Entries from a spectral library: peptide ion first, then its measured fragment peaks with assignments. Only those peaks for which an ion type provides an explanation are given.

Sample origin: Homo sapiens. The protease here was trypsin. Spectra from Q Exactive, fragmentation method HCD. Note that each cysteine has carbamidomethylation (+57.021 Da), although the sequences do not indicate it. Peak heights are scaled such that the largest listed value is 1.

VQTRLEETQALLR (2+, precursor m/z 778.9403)
101.071 → 0.10 imm Q
102.055 → 0.10 imm E
112.087 → 0.08 imm R-NH3
157.108 → 0.03 y1-H2O
158.092 → 0.13 y1-NH3
175.119 → 1.00 y1
211.107 → 0.10 b2-NH3
228.134 → 0.40 b2
271.176 → 0.26 y2-NH3
288.202 → 0.10 y2
384.260 → 0.10 y3-NH3
401.286 → 0.09 y3
455.294 → 0.03 y4-NH3
472.323 → 0.09 y4
485.282 → 0.17 b4
534.276 → 0.13 b9-H2O 2+
543.282 → 0.17 b9 2+
569.795 → 0.06 b10-H2O 2+
578.799 → 0.32 b10 2+
600.381 → 0.08 y5
614.852 → 0.03 y10 2+
626.340 → 0.07 b11-H2O 2+
635.342 → 0.08 b11 2+
665.375 → 0.17 y11 2+
701.428 → 0.51 y6
720.893 → 0.06 y12-NH3 2+
727.407 → 0.29 b6
769.935 → 0.49 parent-H2O 2+
770.429 → 0.62 parent-NH3 2+
828.455 → 0.08 a7
830.469 → 0.50 y7
856.448 → 0.38 b7
957.497 → 0.10 b8
959.513 → 0.37 y8
1072.597 → 0.58 y9
1085.556 → 0.18 b9
1156.593 → 0.44 b10
1211.675 → 0.14 y10-NH3
1241.684 → 0.17 a11
1269.679 → 0.50 b11
1312.719 → 0.60 y11-NH3
1354.767 → 0.29 a12
1382.761 → 0.60 b12
Estimated confidence: almost certain

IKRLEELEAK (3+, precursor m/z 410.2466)
102.055 → 0.14 imm E
129.102 → 1.00 y1-H2O
130.086 → 0.28 y1-NH3
147.112 → 0.43 y1
200.139 → 0.09 y2-H2O
201.123 → 0.04 y2-NH3
218.150 → 0.62 y2
329.181 → 0.15 y3-H2O
347.192 → 0.07 y3
376.225 → 0.03 b6-H2O 2+
385.230 → 0.03 b6 2+
398.286 → 0.02 b3
441.774 → 0.06 b7 2+
460.276 → 0.05 y4
485.270 → 0.02 y8-H2O 2+
494.275 → 0.15 y8 2+
506.292 → 0.02 b8 2+
527.329 → 0.04 internal-KRLE
528.276 → 0.09 internal-RLEE
549.318 → 0.07 y9-H2O 2+
549.812 → 0.11 y9-NH3 2+
558.323 → 0.69 y9 2+
589.317 → 0.04 y5
640.411 → 0.03 b5
741.458 → 0.03 a6
769.453 → 0.19 b6
831.442 → 0.03 y7
882.546 → 0.05 b7
969.533 → 0.14 y8-H2O
987.545 → 0.03 y8
1011.580 → 0.03 b8
Estimated confidence: almost certain

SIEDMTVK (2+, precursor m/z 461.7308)
102.055 → 0.02 imm E
104.053 → 0.04 imm M
129.102 → 0.08 y1-H2O
130.086 → 0.04 y1-NH3
147.112 → 0.09 y1
173.128 → 1.00 a2
201.123 → 0.09 b2
215.085 → 0.02 internal-MT-H2O
228.170 → 0.01 y2-H2O
233.095 → 0.01 internal-MT
245.076 → 0.04 internal-ED
246.181 → 0.08 y2
330.111 → 0.03 internal-DMT-H2O
347.228 → 0.07 y3
348.121 → 0.02 internal-DMT
358.106 → 0.03 internal-EDM-H2O
376.116 → 0.04 internal-EDM
427.181 → 0.02 b4-H2O
477.164 → 0.06 internal-EDMT
478.268 → 0.10 y4
558.221 → 0.04 b5-H2O
593.295 → 0.09 y5
704.326 → 0.10 y6-H2O
722.336 → 0.44 y6
835.422 → 0.01 y7
Estimated confidence: almost certain